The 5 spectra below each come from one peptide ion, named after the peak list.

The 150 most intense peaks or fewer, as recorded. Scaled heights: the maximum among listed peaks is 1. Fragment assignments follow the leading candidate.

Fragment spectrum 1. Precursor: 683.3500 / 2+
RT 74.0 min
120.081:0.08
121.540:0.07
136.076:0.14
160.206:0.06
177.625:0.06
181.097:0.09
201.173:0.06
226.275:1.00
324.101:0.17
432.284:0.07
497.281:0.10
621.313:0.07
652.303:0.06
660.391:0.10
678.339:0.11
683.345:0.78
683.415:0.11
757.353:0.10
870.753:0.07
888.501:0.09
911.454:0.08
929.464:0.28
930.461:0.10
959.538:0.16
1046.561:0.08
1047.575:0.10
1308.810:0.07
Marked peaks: 432.284 is y4, 660.391 is y6, 888.501 is y8, 959.538 is y9, 1046.561 is y10, 683.345 is parent^2+
Potential peptides: {"ATM[Oxidation]SAEVLDALTK": "good, 90%"}

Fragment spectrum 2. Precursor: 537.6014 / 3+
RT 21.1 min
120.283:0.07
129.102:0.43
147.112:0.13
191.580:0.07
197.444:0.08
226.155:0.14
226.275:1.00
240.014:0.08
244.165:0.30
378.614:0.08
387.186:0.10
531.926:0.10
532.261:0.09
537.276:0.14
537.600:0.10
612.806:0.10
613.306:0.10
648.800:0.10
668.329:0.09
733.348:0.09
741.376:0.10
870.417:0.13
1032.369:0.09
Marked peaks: 147.112 is y1, 244.165 is y2, 612.806 is y11^2+, 387.186 is b3, 741.376 is b6, 870.417 is b7, 648.800 is b11^2+, 129.102 is y1-H2O, 226.155 is y2-H2O, 668.329 is y12-H2O^2+, 531.926 is parent-NH3^3+, 537.600 is parent^3+, 532.261 is parent-NH3^3+ iso1, 613.306 is y11^2+ iso1
Potential peptides: {"KEEPKEEEEAPAPK": "good, 90%"}

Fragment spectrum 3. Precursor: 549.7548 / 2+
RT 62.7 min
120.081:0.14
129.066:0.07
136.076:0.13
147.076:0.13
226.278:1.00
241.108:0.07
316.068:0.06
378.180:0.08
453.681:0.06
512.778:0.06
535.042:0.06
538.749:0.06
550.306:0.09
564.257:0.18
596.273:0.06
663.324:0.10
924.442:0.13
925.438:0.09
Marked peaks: 378.180 is y3, 564.257 is y4, 663.324 is y5, 924.442 is y8, 147.076 is a2, 120.081 is imm F, 925.438 is y8 iso1
Potential peptides: {"SSGGFVWAC[Carbamidomethyl]K": "good, 90%"}

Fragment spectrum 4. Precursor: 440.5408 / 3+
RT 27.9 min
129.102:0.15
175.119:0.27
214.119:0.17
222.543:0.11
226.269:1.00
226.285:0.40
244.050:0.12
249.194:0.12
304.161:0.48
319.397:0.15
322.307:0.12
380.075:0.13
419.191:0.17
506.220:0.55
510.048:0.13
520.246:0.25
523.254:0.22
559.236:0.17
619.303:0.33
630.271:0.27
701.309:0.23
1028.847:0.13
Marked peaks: 175.119 is y1, 304.161 is y2, 419.191 is y3, 506.220 is y4, 619.303 is y5, 559.236 is b5, 630.271 is b6, 701.309 is b7
Potential peptides: {"KEDADAALSDER": "firm, 99%"}

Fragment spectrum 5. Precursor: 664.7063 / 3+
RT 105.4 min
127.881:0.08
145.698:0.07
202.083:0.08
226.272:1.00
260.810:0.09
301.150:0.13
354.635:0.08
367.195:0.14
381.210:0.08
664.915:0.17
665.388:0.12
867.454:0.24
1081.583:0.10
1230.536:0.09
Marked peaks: 367.195 is y3, 867.454 is y8, 1081.583 is y10, 202.083 is b2, 301.150 is b3
Potential peptides: {"NSVPTLSVLTITSNVVYGK": "good, 90%"}

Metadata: Species in the dataset: Synechocystis sp. PCC 6803 and Chlamydomonas reinhardtii. Experimental condition: extract: co-immunoprecipitation eluate, in-gel trypsin digest. Proteins were digested with trypsin. For these spectra the fragmentation method was HCD.